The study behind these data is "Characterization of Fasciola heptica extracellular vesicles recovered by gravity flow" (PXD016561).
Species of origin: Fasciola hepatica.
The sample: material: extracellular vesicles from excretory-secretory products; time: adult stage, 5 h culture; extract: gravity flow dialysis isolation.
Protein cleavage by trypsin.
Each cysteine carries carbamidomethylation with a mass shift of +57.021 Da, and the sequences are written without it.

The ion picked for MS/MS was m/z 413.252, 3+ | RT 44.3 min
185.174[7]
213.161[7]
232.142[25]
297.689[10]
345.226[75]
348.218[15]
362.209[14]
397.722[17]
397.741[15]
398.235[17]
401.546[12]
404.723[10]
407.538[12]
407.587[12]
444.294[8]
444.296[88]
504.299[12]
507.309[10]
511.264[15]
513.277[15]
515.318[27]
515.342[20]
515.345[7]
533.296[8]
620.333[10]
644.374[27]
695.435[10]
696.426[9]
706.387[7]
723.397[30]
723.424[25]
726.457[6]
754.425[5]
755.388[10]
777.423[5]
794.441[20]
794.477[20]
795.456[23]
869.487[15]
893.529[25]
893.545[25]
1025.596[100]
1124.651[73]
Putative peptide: LVRPQEAVLGR (0.99)
Molecular formula: C54H96N18O15; Monoisotopic mass: 1236.7303 Da; Matched intensity: 54%; Protein match: Thyroid hormone receptor interactor 10 (D915_007128, A0A4E0RZ02); Location: 409-419
Assigned peaks: y9 (1025.596), y3 (345.226), y10 (1124.651), y6 (644.374), y2 (232.142), b6 (723.424), b8 (893.529), b7 (794.441), b7++ (397.722), RPQE internal (511.264), y8 (869.487), b6++ (362.209), y9-H2O++ (504.299), b5++ (297.689), y4 (444.294), b6-NH3 (706.387), b2 (213.161), y7-H2O (754.425), b7-NH3 (777.423)